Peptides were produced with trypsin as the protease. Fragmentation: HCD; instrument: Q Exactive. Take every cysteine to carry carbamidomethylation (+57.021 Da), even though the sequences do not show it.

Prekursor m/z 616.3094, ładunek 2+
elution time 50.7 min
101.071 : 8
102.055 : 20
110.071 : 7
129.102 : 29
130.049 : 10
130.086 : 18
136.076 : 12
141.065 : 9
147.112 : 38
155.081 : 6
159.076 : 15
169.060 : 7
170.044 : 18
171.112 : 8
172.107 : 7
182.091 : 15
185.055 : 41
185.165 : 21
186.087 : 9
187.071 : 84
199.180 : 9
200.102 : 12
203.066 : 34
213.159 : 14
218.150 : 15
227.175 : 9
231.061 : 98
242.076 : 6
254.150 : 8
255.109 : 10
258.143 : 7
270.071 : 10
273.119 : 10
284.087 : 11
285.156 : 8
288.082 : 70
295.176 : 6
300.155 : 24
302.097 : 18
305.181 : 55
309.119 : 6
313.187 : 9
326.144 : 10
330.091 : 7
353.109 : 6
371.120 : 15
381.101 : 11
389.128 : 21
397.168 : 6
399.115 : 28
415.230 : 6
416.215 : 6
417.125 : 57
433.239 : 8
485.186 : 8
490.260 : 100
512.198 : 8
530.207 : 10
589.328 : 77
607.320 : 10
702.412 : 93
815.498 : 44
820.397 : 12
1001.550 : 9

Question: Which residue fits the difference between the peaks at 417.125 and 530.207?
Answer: Between the peaks lies a gap of 113.082, matching leucine or isoleucine (L/I), for which the residue mass is 113.084.

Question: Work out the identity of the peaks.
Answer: y(5) at 490.260, b(2) at 231.061, y(7) at 702.412, int GE at 187.071, y(6) at 589.328, b(3) at 288.082, b(4) at 417.125, y(3) at 305.181, y(8) at 815.498, y(1) at 147.112, a(2) at 203.066, y(1)-H2O at 129.102, b(4)-H2O at 399.115, int GEI at 300.155, int LV-CO at 185.165, a(4) at 389.128, E immonium at 102.055, int DGE at 302.097, y(1)-NH3 at 130.086, y(2) at 218.150, int SA at 159.076, int LV at 213.159, int DGE-H2O at 284.087, b(5) at 530.207, int GQS at 273.119, b(3)-H2O at 270.071, int GQS-H2O at 255.109, y(10) at 1001.550, int IL-CO at 199.180, int IL at 227.175, int SA-H2O at 141.065, int GQ at 186.087, Q immonium at 101.071, b(5)-H2O at 512.198, y(4) at 433.239, int VGQ at 285.156, int GE-H2O at 169.060, y(4)-H2O at 415.230, y(4)-NH3 at 416.215

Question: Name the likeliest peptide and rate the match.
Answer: DDGEILVGQSAK, 99%

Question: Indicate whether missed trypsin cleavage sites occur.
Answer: None present.